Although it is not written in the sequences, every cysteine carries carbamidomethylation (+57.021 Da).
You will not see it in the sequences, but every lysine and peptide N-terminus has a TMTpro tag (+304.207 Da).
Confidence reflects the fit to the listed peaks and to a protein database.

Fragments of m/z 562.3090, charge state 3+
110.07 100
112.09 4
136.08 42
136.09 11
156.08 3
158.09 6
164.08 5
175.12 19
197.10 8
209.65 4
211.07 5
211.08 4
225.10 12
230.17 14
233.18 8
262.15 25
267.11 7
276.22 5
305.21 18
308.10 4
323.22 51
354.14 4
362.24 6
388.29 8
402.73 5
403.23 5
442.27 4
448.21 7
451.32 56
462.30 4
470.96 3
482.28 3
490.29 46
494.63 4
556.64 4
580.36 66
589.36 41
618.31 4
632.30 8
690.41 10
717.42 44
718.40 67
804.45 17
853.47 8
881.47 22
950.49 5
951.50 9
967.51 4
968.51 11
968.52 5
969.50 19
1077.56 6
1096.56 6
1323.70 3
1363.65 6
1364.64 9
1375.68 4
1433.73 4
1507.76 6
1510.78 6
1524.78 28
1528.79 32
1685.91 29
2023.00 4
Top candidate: GQVEYSHEK
P(correct): 0.99
Precursor error: -1.5 ppm | Cleavages seen: 8 of 8 | Protein's organism: Python bivittatus | Order not shown by the fragments: none
What each peak is: 451.32 y1+; 580.36 y2+; 717.42 y3+; 804.45 y4+; 402.73 y4++; 967.51 y5+; 1096.56 y6+; 362.24 b1+; 490.29 b2+; 589.36 b3+; 718.40 b4+; 881.47 b5+; 968.51 b6+; 950.49 b6-H2O+; 462.30 a2+; 690.41 a4+; 853.47 a5+; 197.10 SH-CO internal; 225.10 SH internal; 267.11 HE internal; 354.14 SHE internal; 110.07 Imm-H; 136.08 Imm-Y; 305.21 tag ion; 403.23 y4++ M+1; 968.52 y5+ M+1

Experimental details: This one is from Python bivittatus. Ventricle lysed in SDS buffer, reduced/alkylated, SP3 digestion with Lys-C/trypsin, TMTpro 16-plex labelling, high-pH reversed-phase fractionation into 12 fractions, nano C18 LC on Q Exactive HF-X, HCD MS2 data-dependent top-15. Experimental condition: material: heart ventricle tissue; mixed: pooled feeding timepoints (TMT multiplex). Peptides were generated by digestion with trypsin. MS instrument: Q Exactive HF-X. Fragments with a clear isotope pattern were recalculated as singly charged ions.